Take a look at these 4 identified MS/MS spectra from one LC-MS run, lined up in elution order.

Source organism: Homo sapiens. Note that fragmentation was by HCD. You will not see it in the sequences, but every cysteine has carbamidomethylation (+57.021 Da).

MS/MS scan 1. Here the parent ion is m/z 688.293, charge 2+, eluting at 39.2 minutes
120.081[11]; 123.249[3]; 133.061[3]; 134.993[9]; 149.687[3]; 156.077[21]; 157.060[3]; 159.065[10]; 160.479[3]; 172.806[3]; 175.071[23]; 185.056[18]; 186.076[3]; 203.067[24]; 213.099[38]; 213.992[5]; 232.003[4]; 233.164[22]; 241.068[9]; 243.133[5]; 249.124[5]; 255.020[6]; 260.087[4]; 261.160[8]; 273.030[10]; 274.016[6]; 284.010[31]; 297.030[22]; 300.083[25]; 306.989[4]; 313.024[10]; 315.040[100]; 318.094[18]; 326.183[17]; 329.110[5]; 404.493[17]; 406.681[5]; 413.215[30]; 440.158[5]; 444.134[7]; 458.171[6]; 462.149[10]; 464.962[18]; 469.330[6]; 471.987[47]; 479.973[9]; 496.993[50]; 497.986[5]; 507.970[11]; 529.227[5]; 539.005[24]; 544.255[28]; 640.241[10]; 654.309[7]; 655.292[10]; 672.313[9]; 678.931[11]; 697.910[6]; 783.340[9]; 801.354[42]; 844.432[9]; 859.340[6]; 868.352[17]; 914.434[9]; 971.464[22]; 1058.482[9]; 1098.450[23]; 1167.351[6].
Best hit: DSDSGLEQMSIGH (high)
Ion assignments: 801.354 (y7), 213.099 (y2), 413.215 (y4), 544.255 (y5), 300.083 (b3-18), 203.067 (b2), 175.071 (a2), 971.464 (y9), 156.077 (y1), 185.056 (b2-18), 318.094 (b3), 326.183 (y3), 655.292 (y6-17), 462.149 (b5), 672.313 (y6), 783.340 (y7-18), 914.434 (y8), 444.134 (b5-18), 654.309 (y6-18), 260.087 (internal-DSG)

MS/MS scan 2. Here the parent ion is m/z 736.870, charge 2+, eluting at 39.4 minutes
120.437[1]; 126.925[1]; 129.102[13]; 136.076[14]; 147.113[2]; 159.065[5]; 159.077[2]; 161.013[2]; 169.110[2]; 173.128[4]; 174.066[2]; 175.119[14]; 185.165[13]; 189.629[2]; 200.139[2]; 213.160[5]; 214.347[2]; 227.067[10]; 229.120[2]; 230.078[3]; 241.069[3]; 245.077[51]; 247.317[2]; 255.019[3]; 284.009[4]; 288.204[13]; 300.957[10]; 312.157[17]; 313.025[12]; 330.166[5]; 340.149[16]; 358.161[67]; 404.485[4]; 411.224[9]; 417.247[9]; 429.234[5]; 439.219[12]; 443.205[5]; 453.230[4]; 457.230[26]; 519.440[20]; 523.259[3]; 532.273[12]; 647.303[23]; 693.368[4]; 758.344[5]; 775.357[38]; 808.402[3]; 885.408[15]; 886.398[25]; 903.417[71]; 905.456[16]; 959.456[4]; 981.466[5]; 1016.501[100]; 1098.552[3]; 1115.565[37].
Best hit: EDIVIQQDDEIR (fairly high)
Ion assignments: 1016.501 (y8), 903.417 (y7), 358.161 (b3), 245.077 (b2), 775.357 (y6), 1115.565 (y9), 457.230 (b4), 886.398 (y7-17), 647.303 (y5), 340.149 (b3-18), 885.408 (y7-18), 175.119 (y1), 185.165 (internal-IV-28), 288.204 (y2), 532.273 (y4), 439.219 (b4-18), 227.067 (b2-18), 417.247 (y3), 330.166 (a3), 429.234 (a4), 213.160 (internal-IV), 443.205 (y7-18^2), 1098.552 (y9-17), 229.120 (internal-DI)

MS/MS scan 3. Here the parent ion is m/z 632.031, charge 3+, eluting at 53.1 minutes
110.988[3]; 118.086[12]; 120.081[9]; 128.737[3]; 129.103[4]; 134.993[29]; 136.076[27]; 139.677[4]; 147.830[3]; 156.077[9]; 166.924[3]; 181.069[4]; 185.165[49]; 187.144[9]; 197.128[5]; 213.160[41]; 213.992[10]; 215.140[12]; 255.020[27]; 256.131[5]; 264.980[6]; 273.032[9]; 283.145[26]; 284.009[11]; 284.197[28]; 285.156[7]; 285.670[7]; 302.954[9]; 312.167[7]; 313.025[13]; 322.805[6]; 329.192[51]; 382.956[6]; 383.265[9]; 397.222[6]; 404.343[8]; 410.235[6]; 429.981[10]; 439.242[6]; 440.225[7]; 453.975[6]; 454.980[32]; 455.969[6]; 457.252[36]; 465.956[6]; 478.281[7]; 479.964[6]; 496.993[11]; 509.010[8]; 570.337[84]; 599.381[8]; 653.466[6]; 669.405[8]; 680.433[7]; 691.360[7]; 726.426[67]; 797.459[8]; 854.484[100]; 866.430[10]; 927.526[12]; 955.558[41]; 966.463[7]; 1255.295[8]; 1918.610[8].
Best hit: VIAVTTIDNIGAGVIQPGR (high)
Ion assignments: 854.484 (y9), 570.337 (y5), 726.426 (y7), 329.192 (y3), 185.165 (a2), 213.160 (b2), 457.252 (y4), 284.197 (b3), 215.140 (internal-TI), 187.144 (internal-TI-28), 383.265 (b4), 797.459 (y8), 669.405 (y6), 440.225 (y4-17), 312.167 (y3-17), 285.670 (y5^2), 680.433 (b7-18), 285.156 (internal-NIG), 439.242 (y4-18), 197.128 (internal-TI-18)

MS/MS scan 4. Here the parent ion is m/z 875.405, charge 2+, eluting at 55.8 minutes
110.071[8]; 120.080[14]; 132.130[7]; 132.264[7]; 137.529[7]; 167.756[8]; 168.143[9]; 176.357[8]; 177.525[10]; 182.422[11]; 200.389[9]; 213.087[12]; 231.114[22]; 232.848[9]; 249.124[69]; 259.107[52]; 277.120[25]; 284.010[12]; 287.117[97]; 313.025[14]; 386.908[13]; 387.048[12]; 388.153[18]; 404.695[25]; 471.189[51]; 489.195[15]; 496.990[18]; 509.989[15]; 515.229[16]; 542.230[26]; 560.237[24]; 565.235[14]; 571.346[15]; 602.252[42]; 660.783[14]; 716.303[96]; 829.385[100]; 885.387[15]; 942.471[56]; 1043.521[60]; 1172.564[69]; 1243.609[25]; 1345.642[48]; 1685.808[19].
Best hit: EFETAETLLNSEVHM (high)
Ion assignments: 829.385 (y7), 287.117 (y2), 716.303 (y6), 1172.564 (y10), 249.124 (a2), 1043.521 (y9), 942.471 (y8), 259.107 (b2-18), 277.120 (b2), 1243.609 (y11), 560.237 (b5-18), 388.153 (b3-18), 515.229 (y4), 489.195 (b4-18), 120.080 (imm(F)), 110.071 (imm(H))